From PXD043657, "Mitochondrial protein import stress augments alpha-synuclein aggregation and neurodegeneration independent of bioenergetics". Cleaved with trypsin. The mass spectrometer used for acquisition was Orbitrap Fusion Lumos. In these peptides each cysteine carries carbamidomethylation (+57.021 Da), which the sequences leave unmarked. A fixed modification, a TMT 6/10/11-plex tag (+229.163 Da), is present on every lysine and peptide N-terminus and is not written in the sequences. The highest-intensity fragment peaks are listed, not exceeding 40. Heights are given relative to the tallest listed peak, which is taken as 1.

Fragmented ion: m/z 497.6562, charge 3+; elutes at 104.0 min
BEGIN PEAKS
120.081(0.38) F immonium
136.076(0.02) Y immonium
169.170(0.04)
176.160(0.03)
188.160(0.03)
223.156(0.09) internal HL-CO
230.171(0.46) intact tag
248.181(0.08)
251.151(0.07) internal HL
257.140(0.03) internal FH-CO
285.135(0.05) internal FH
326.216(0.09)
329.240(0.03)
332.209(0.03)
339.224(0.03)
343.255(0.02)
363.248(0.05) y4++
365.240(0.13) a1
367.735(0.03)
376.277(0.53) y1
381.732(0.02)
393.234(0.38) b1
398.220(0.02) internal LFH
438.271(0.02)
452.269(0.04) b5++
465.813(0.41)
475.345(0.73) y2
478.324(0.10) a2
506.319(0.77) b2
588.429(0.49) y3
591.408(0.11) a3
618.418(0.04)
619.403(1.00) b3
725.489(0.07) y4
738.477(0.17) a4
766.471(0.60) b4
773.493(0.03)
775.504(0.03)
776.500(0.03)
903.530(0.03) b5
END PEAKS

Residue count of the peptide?
The peptide has 8 residues.

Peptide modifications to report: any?
No modification to report.

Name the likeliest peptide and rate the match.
{"YLLFHLVK": "99%"}

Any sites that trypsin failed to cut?
No.